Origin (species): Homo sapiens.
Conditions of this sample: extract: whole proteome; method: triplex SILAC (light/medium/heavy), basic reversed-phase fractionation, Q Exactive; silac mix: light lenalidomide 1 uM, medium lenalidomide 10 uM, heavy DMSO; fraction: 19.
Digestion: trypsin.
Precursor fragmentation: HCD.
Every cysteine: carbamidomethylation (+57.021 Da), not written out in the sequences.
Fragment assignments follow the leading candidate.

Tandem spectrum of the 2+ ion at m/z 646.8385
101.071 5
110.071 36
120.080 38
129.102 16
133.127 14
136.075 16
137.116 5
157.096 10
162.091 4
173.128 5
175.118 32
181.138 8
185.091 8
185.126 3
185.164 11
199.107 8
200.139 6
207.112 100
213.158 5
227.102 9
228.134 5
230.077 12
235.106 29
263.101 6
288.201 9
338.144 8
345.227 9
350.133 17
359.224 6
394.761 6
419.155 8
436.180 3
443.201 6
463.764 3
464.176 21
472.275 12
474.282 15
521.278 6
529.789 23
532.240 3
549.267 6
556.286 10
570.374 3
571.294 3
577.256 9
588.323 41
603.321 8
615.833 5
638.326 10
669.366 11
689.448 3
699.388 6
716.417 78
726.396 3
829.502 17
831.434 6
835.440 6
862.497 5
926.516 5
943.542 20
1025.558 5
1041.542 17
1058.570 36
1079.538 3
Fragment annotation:
- 175.118: y1 +R
- 288.201: y2 +I
- 474.282: y3 +W
- 588.323: y4 +N
- 716.417: y5 +K
- 829.502: y6 +I
- 943.542: y7 +N
- 472.275: y7++
- 1058.570: y8 +D
- 529.789: y8++
- 603.321: y9++ +F
- 235.106: b2 +SF
- 350.133: b3 +D
- 464.176: b4 +N
- 577.256: b5 +I
- 571.294: y4-NH3
- 699.388: y5-NH3
- 926.516: y7-NH3
- 463.764: y7-NH3++
- 1041.542: y8-NH3
- 521.278: y8-NH3++
- 207.112: a2
- 436.180: a4
- 549.267: a5
- 638.326: precursor-NH3++
- 200.139: internal NI-CO
- 228.134: internal NI
- 230.077: internal DN
- 263.101: internal FD
- 120.080: imm F
Match: SFDNIKNWIR, secure, 99%
Formula: C59H89N17O16; Calculated monoisotopic mass: 1291.6673 Da; Intensity explained: 69%; Taxon: Homo sapiens; Residues the ladder does not order: none